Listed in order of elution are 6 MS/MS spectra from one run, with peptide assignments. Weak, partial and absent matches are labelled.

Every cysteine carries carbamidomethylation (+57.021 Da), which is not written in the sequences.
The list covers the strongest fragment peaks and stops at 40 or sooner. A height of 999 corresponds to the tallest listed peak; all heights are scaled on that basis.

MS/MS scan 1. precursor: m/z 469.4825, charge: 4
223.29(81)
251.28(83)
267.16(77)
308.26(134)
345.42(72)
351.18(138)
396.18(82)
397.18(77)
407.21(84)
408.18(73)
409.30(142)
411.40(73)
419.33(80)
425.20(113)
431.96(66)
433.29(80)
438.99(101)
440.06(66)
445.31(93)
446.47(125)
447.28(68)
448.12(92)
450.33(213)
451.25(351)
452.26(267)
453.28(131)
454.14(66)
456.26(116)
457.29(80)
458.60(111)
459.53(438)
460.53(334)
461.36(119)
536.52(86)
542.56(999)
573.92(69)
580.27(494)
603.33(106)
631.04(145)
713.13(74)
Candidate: not identified

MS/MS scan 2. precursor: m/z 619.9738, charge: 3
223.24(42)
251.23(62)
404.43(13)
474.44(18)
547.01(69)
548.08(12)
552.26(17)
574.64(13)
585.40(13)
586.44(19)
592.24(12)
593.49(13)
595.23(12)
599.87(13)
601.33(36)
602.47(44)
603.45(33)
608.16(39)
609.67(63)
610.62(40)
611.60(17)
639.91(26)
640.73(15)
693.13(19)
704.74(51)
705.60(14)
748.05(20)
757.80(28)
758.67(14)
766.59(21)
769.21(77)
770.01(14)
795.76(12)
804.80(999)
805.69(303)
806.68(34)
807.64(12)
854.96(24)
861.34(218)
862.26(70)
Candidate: HIAEEADRK[Acetyl]YEEVAR
ID confidence: 85%
Modifications: acetylation on K9 | Stretches of unproven order: A6-E12, V13-R15
Assigned peaks:
223.24(42) a2
251.23(62) b2
404.43(13) ?
474.44(18) ?
547.01(69) ?
548.08(12) ?
552.26(17) ?
574.64(13) ?
585.40(13) ?
586.44(19) ?
592.24(12) ?
593.49(13) ?
595.23(12) ?
599.87(13) ?
601.33(36) ?
602.47(44) ?
603.45(33) ?
608.16(39) ?
609.67(63) ?
610.62(40) ?
611.60(17) ?
639.91(26) y10++
640.73(15) ?
693.13(19) ?
704.74(51) y11++
705.60(14) ?
748.05(20) ?
757.80(28) b12++
758.67(14) ?
766.59(21) ?
769.21(77) y12++
770.01(14) ?
795.76(12) ?
804.80(999) y13++
805.69(303) ?
806.68(34) ?
807.64(12) ?
854.96(24) ?
861.34(218) y14++
862.26(70) ?

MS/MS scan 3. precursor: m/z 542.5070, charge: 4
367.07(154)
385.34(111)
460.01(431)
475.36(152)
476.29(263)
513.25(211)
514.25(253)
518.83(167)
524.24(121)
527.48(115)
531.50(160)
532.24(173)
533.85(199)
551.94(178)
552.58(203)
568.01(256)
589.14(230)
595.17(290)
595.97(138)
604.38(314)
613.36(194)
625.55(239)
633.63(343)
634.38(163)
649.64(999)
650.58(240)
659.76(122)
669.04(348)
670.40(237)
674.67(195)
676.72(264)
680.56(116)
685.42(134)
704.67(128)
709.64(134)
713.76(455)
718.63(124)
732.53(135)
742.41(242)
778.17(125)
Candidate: GT[Dehydrated]EDEVEKYSESVKEAQEK
ID confidence: 35%
Other contenders: GTED[Dehydrated]EVEKYSESVKEAQEK, 20%; GTE[Dehydrated]DEVEKYSESVKEAQEK, 15%; GTEDE[Dehydrated]VEKYSESVKEAQEK, 10%
Assigned peaks for the first candidate:
367.07(154) ?
385.34(111) b4
460.01(431) y8++
475.36(152) y4
476.29(263) ?
513.25(211) ?
514.25(253) b5
518.83(167) ?
524.24(121) ?
527.48(115) ?
531.50(160) ?
532.24(173) ?
533.85(199) ?
551.94(178) ?
552.58(203) ?
568.01(256) y10++
589.14(230) ?
595.17(290) ?
595.97(138) ?
604.38(314) y5
613.36(194) b6
625.55(239) b11++
633.63(343) y16+++
634.38(163) ?
649.64(999) y11++
650.58(240) ?
659.76(122) ?
669.04(348) b12++
670.40(237) ?
674.67(195) ?
676.72(264) ?
680.56(116) ?
685.42(134) ?
704.67(128) ?
709.64(134) ?
713.76(455) y12++
718.63(124) b13++
732.53(135) y6
742.41(242) b7
778.17(125) y13++

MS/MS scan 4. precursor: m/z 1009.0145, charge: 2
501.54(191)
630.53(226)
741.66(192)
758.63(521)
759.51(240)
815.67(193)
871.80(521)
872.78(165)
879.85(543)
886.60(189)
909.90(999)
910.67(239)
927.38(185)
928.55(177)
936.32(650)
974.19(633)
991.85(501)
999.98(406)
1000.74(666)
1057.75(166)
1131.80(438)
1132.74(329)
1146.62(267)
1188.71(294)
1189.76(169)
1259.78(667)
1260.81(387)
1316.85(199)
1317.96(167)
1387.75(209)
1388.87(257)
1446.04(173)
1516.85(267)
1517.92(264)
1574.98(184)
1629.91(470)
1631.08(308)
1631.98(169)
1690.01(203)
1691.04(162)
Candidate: not identified

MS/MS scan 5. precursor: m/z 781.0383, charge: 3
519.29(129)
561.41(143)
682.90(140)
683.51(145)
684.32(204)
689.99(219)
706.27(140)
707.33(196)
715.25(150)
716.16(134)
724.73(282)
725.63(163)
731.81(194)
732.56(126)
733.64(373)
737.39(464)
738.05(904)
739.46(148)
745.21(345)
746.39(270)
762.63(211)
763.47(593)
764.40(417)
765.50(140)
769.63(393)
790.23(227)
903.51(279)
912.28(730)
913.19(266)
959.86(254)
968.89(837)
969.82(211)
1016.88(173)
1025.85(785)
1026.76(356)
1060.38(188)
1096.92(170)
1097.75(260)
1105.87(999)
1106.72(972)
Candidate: EENVGLHQTLDQTLN[Deamidated]ELNCI
ID confidence: 35%
Other contenders: EEN[Deamidated]VGLHQTLDQTLNELNCI, 30%; EENVGLHQ[Deamidated]TLDQTLNELNCI, 5%
Assigned peaks for the first candidate:
519.29(129) y4
561.41(143) b10++
682.90(140) b12++
683.51(145) ?
684.32(204) ?
689.99(219) ?
706.27(140) ?
707.33(196) ?
715.25(150) ?
716.16(134) ?
724.73(282) ?
725.63(163) ?
731.81(194) ?
732.56(126) ?
733.64(373) b13++
737.39(464) ?
738.05(904) ?
739.46(148) ?
745.21(345) ?
746.39(270) ?
762.63(211) ?
763.47(593) y6
764.40(417) ?
765.50(140) ?
769.63(393) ?
790.23(227) b14++
903.51(279) ?
912.28(730) b16++
913.19(266) ?
959.86(254) ?
968.89(837) b17++
969.82(211) ?
1016.88(173) ?
1025.85(785) b18++
1026.76(356) ?
1060.38(188) ?
1096.92(170) ?
1097.75(260) ?
1105.87(999) b19++
1106.72(972) ?

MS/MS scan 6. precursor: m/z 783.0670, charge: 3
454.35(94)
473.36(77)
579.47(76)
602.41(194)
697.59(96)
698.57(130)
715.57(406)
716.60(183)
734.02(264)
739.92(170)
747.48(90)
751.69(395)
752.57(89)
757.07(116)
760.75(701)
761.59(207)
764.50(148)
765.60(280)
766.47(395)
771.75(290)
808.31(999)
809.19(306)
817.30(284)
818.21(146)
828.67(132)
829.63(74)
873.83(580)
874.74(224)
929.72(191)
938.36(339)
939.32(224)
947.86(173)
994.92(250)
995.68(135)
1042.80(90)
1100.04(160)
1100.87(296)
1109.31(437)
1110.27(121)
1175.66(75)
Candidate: EE[Dehydrated]NVEIHQTLDQTLLELNNL
ID confidence: 10%
Other contenders: E[Dehydrated]ENVEIHQTLDQTLLELNNL, 10%; EENVE[Dehydrated]IHQTLDQTLLELNNL, 10%
Assigned peaks for the first candidate:
454.35(94) b4
473.36(77) y4
579.47(76) b10-H2O++
602.41(194) y5
697.59(96) y6-H2O
698.57(130) y6-NH3
715.57(406) y6
716.60(183) y6 isotope
734.02(264) ?
739.92(170) ?
747.48(90) ?
751.69(395) b13-H2O++
752.57(89) ?
757.07(116) ?
760.75(701) b13++
761.59(207) ?
764.50(148) ?
765.60(280) ?
766.47(395) ?
771.75(290) ?
808.31(999) b14-H2O++
809.19(306) ?
817.30(284) b14++
818.21(146) ?
828.67(132) y7
829.63(74) y7 isotope
873.83(580) b15++
874.74(224) ?
929.72(191) y8
938.36(339) b16++
939.32(224) ?
947.86(173) y16++
994.92(250) b17++
995.68(135) ?
1042.80(90) b18-H2O++
1100.04(160) ?
1100.87(296) ?
1109.31(437) ?
1110.27(121) ?
1175.66(75) b10

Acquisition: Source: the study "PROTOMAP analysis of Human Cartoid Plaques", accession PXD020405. Sample organism: Homo sapiens. The sample: material: carotid atherosclerotic plaque tissue; clinical group: carotid atherosclerosis; method: SDS-PAGE in-gel tryptic digest, label-free LC-MS/MS; fraction: gel band 14. Proteins were proteolysed with trypsin. Note that fragmentation was by CID. Expect fragment mass errors of up to 0.5 m/z.